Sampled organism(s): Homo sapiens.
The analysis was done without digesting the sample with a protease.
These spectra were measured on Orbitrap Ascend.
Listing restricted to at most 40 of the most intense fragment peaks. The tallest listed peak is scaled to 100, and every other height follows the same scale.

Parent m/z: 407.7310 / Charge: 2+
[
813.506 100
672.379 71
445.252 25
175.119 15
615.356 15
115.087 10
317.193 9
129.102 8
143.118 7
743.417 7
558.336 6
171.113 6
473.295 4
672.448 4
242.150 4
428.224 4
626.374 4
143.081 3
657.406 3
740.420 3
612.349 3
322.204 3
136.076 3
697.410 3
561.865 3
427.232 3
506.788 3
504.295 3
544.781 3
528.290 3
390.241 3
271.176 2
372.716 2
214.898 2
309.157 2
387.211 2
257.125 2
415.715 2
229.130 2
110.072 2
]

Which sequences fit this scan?
AAGGIQAAR - 99%

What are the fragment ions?
a2 = 115.087, b2 = 143.081, GI-CO internal = 143.118, GI internal = 171.113, y1 = 175.119, y2-NH3 = 229.130, IQ internal = 242.150, b4 = 257.125, y3 = 317.193, y4-NH3 = 428.224, y4 = 445.252, y5 = 558.336, y6 = 615.356, y7 = 672.379, y8 = 743.417

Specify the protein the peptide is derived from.
ATP-binding cassette sub-family C member 3 (ABCC3, O15438), residues 1034 to 1042.